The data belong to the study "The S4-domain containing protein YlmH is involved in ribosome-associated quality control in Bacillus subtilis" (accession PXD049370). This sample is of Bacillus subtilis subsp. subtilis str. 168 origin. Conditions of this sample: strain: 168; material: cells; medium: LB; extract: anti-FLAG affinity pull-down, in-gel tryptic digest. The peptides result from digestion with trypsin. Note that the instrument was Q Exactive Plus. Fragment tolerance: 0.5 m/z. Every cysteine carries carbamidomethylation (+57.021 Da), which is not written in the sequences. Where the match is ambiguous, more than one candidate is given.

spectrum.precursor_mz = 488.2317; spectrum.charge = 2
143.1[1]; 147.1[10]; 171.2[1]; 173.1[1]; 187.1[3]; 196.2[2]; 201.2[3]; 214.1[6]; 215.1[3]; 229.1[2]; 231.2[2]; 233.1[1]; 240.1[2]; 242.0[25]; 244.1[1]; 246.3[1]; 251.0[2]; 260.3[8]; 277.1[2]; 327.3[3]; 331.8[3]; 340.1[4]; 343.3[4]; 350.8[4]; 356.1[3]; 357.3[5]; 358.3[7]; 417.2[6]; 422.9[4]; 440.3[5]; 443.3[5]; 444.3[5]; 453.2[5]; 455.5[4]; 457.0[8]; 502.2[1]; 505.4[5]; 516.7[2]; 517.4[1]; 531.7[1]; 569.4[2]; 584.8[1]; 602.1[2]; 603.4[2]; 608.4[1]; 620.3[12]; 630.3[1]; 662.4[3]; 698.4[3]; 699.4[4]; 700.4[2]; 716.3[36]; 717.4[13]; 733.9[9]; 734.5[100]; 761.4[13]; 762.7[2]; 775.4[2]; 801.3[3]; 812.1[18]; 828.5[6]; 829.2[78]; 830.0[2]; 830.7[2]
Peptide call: (fo)-GGVNDNMIK (90%)
Molecular formula: C39H66N12O15S
Calculated mass: 974.4491 Da
Mass error: -0.3 ppm
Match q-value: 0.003
From protein: Probable RNA-binding protein YqeI (yqeI, P54454)
Measured neutral mass: 974.449 Da
Order taken from the database: G1-G2, N6-M7
Annotated peaks: y1 (147.1), a3 (214.1), b3 (242.0), y2 (260.3), b4 (356.1), y7++ (417.2), b5-H2O (453.2), y4 (505.4), y5 (620.3), b7-NH3 (699.4), b7-NH3 iso1 (700.4), b7 (716.3), b7 iso1 (717.4), y6 (734.5), b8 (829.2), b8 iso1 (830.0)